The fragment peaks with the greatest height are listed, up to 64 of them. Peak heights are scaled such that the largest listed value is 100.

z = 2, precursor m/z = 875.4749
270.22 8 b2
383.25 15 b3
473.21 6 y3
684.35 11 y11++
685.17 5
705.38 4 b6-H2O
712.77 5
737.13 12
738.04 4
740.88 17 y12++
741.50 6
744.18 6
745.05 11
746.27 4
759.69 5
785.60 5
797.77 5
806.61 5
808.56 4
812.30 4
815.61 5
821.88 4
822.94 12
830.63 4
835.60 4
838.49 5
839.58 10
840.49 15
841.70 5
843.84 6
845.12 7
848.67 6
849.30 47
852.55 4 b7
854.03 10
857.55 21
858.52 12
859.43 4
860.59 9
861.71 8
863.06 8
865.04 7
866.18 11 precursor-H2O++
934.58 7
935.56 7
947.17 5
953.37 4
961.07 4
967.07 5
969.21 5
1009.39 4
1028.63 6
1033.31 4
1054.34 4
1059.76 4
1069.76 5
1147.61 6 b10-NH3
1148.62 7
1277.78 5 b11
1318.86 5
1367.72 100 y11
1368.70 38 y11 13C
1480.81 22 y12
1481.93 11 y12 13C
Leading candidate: [+57.0215]-IVIPNEENVVIYYK
Estimated probability: 40%
Could also be: something else - 60%
Measured neutral mass: 1748.935 Da

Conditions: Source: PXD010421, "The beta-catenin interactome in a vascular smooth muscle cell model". This sample is of Rattus norvegicus origin. Sample conditions: strain: A10 (ATCC CRL-1476); material: aortic vascular smooth muscle cells; medium: high glucose DMEM with 10% fetal bovine serum; treatment: anti-beta-catenin antibody pull-down; extract: immunoprecipitate eluate. Proteolysis was carried out with trypsin. Run on LTQ Orbitrap Elite, fragmented with CID. Fragments were measured at unit resolution, so match them within 0.5 m/z.